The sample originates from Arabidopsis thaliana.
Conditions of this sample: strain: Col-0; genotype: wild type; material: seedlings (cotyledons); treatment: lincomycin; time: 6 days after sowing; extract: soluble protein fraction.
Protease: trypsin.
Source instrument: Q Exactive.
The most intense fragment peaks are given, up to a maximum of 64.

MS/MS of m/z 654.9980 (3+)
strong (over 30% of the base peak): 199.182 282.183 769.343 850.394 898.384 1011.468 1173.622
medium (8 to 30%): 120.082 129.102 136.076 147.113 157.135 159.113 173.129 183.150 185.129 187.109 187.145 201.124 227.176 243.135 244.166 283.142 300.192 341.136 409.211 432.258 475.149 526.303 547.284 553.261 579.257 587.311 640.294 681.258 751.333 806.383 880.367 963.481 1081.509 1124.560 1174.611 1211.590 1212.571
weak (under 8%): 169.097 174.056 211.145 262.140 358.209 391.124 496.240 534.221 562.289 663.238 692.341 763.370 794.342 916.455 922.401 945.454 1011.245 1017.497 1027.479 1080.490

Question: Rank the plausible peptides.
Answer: LAETM(+15.99)DLPIISTDDREK (99%)

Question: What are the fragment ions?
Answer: {"129.102": "y1-18", "147.113": "y1", "157.135": "a2", "185.129": "b2", "432.258": "y3", "547.284": "y4", "587.311": "y10^2", "763.370": "y6", "850.394": "y7", "916.455": "y16-18^2", "945.454": "y8-18", "963.481": "y8", "1173.622": "y10"}

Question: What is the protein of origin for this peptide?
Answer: Importin N-terminal domain-containing protein (AXX17_At3g08530, A0A178VBV4), residues 558 to 574 (shared; other genes: 9).